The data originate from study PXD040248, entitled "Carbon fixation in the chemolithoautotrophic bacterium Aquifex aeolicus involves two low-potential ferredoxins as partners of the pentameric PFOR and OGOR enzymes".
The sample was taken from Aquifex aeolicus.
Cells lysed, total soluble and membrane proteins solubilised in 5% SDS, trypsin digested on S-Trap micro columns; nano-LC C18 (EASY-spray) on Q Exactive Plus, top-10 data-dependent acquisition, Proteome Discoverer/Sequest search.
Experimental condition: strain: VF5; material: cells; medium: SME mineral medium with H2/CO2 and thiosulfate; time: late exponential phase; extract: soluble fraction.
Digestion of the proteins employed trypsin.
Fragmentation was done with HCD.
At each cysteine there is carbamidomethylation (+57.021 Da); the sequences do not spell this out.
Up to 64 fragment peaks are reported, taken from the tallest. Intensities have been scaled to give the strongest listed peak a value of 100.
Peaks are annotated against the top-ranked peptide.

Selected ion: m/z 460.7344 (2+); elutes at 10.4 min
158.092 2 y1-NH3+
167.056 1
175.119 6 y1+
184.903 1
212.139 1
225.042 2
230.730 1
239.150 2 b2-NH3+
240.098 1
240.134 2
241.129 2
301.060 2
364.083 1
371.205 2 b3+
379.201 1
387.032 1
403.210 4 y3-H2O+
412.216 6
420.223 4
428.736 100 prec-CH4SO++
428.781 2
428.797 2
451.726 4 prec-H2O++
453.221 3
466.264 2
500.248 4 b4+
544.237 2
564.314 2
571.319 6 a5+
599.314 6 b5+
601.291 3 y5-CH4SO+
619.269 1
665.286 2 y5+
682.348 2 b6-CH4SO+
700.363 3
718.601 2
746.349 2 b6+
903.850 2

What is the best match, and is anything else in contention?
VRDEVM[Oxidation]R
Probability correct: 0.99
Not ruled out: n/a

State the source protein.
Isoleucine--tRNA ligase (ileS, O66651), residues 838 to 844.